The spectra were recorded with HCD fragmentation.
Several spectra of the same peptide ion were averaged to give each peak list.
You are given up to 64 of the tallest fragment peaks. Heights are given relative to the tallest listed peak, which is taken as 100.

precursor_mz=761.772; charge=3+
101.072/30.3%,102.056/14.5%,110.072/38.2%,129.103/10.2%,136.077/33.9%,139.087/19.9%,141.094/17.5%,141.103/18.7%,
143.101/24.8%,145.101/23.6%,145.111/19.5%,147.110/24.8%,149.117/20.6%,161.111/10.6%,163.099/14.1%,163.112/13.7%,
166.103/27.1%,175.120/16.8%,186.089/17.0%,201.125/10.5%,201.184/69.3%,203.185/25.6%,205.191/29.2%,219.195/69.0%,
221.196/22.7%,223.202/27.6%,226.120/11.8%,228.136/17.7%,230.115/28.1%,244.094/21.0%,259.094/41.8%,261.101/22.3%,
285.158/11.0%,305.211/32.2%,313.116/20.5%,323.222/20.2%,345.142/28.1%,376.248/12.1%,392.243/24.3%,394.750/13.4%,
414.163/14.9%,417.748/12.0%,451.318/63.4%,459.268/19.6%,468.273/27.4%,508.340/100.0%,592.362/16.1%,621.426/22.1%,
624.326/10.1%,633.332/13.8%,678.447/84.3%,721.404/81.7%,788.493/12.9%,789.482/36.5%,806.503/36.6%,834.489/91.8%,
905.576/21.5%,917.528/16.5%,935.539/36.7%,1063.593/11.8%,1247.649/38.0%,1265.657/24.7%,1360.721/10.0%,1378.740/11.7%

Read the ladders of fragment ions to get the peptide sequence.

Converting the precursor at m/z 761.772 (3+) to neutral mass gives 2282.294 Da.

y series | from C-terminus | start H2O + H+ (19.018):
y1 451.318: +432.300 = K(+304.21)
y2 508.340: +57.022 = G
y3 621.426: +113.086 = L/I
y4 678.447: +57.021 = G
y5 806.503: +128.056 = Q
y6 905.576: +99.073 = V
Delta (MH+ - last y): 1377.73 = an unassigned stretch

Here is the b series, read from the N-terminus and starting from a proton (1.007):
b1 392.243: +391.236 = S with the terminal +304.21
b3 592.362: +200.119 = a gap that could be L/I + S, or T + V
b4 721.404: +129.042 = E
b5 834.489: +113.085 = L/I
b6 935.539: +101.050 = T
b7 1063.593: +128.054 = Q
b9 1265.657: +202.064 = a gap that could be A + M, or C + V, or D + S
b10 1378.740: +113.083 = L/I

These steps get as far as [+304.2054]-S<gap 200.119>ELTQ<gap 202.064>LVQGLGK[+304.2054], leaving the gaps open. Any L could be I.

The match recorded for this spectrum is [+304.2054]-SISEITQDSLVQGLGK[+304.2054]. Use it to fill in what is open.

IS accounts for the 200.119 gap (calc. 200.116).
DS accounts for the 202.064 gap (calc. 202.059).
Whole peptide: calculated 2282.294 Da, measured 2282.294.

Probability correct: 99%
Peak annotations:
101.072	Imm-Q
102.056	Imm-E
186.089	int QG
201.125	int IS
228.136	int VQ
230.115	int TQ
244.094	int QD
285.158	int VQG
305.211	whole tag
345.142	int TQD
392.243	b1
451.318	y1
508.340	y2
592.362	b3
621.426	y3
678.447	y4
721.404	b4
789.482	y5-NH3
806.503	y5
834.489	b5
905.576	y6
917.528	b6-H2O
935.539	b6
1063.593	b7
1247.649	b9-H2O
1265.657	b9
1360.721	b10-H2O
1378.740	b10